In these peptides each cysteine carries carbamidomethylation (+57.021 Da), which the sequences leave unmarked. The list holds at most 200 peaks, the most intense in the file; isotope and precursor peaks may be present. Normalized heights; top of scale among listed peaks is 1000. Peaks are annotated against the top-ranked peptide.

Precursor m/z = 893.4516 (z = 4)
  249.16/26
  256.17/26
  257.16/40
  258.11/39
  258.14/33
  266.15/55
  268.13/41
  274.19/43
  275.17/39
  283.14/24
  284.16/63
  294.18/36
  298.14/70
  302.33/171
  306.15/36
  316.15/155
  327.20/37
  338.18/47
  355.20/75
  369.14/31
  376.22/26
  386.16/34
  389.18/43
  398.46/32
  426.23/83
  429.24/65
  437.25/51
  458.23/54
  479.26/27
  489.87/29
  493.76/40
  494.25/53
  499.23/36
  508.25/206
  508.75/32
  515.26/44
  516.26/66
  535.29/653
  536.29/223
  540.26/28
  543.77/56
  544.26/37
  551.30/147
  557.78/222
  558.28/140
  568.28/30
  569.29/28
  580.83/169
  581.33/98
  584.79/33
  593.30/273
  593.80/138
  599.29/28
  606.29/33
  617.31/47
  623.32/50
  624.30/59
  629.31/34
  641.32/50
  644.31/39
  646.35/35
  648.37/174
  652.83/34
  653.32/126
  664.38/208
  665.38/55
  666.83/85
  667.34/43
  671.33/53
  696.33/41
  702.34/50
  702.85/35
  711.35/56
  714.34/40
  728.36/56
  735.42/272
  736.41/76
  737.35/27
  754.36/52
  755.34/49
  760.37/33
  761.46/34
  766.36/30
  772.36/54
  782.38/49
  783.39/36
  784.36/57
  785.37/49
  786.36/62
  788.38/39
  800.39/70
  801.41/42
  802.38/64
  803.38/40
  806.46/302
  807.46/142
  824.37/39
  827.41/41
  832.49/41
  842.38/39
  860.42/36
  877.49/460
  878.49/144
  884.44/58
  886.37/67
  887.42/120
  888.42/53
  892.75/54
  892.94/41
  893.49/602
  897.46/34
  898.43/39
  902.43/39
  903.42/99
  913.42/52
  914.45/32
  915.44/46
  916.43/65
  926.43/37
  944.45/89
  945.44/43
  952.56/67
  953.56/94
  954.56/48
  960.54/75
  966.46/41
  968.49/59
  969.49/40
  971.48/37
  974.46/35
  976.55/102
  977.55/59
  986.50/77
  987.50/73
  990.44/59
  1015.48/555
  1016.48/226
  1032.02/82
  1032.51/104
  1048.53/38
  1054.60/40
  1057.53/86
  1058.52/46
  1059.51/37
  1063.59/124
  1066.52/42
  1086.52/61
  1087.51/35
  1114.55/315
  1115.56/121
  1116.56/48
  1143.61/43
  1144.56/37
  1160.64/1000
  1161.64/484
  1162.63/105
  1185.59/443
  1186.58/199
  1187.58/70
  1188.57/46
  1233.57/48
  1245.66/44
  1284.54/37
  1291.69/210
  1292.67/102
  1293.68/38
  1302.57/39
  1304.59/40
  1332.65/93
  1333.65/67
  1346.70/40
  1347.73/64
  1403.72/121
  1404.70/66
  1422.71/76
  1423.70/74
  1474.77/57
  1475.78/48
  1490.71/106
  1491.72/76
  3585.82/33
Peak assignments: 800.39 is b7; 887.42 is b8 +S; 944.45 is b9 +G; 1015.48 is b10 +A; 508.25 is b10(2+); 1114.55 is b11 +V; 557.78 is b11(2+); 1185.59 is b12 +A; 593.30 is b12(2+); 1332.65 is b13 +F; 666.83 is b13(2+); 1403.72 is b14 +A; 702.34 is b14(2+); 1490.71 is b15 +S; 1422.71 is y13-18; 1032.02 is y19-18(2+); 782.38 is b7-18; 926.43 is b9-18; 499.23 is b10-18(2+); 785.37 is b16-18(2+); 1057.53 is b21-17(2+); 256.17 is int(IAA); 306.15 is int(FAS); 327.20 is int(IAAA); 426.23 is int(PTLN); 641.32 is int(PTLNNT); 508.75 is b10(2+) M+1; 593.80 is b12(2+) M+1; 667.34 is b13(2+) M+1; 783.39 is b7-18 M+1; 888.42 is b8 M+1; 1016.48 is b10 M+1; 1032.51 is y19-18(2+) M+1; 1115.56 is b11 M+1; 1116.56 is b11 M+2; 1186.58 is b12 M+1; 1333.65 is b13 M+1; 1423.70 is y13-18 M+1; 1491.72 is b15 M+1
Possible peptides:
1. VALHTYDSGAVAFASPTLNNTM[Oxidation]M[Oxidation]PSIAAALNYVK: 0.90
PTMs: oxidation on M22 and oxidation on M23; Formula: C158H248N40O50S2; Calculated monoisotopic mass: 3569.7534 Da; Matched intensity: 28%; Cleavages seen: 9 of 33; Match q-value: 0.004; Protein: A-type flavoprotein lateral transfer candidate (QR46_4521, A0A132NN50); Protein positions: 284-317; Species: Giardia duodenalis; Observed mass: 3569.777 Da; Order not shown by the fragments: V1-D7, P16-K34

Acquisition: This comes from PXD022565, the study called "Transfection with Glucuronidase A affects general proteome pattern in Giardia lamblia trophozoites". The sample is from Giardia duodenalis assemblage B. The sample: strain: WBC6; material: trophozoites; genotype: wild type (untransfected); medium: modified TYI-S-33. Digestion was done with trypsin. Run on Q Exactive HF, fragmented with HCD.